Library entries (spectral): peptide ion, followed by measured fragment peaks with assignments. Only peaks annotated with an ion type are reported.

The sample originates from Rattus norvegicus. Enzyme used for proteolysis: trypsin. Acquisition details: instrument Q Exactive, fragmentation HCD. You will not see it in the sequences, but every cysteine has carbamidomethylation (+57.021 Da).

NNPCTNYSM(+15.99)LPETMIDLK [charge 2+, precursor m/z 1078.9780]
<pre>
1. 147.11: 26 y1+
2. 212.07: 17 b2-NH3+
3. 216.10: 6 internal-TN
4. 229.09: 29 b2+
5. 258.09: 35 internal-PC
6. 260.20: 40 y2+
7. 309.12: 17 b3-NH3+
8. 326.15: 13 b3+
9. 328.15: 8 internal-PET
10. 359.14: 18 internal-PCT
11. 375.22: 39 y3+
12. 473.18: 27 internal-NPCT
13. 488.31: 16 y4+
14. 572.27: 8 internal-PETMI
15. 619.35: 13 y5+
16. 636.24: 17 internal-PCTNY
17. 687.30: 22 internal-PETMID
18. 720.39: 15 y6+
19. 847.30: 8 b7-NH3+
20. 864.33: 6 b7+
21. 946.49: 100 y8+
22. 964.96: 11 y16++
23. 1059.57: 24 y9+
24. 1206.60: 11 y10+
25. 1207.61: 13 y10+ M+1
26. 1293.65: 34 y11+
27. 1456.69: 19 y12+
28. 1457.70: 22 y12+ M+1
29. 1570.73: 22 y13+
30. 1607.79: 9 y14-CH4SO+
</pre>
Assignment confidence: 90%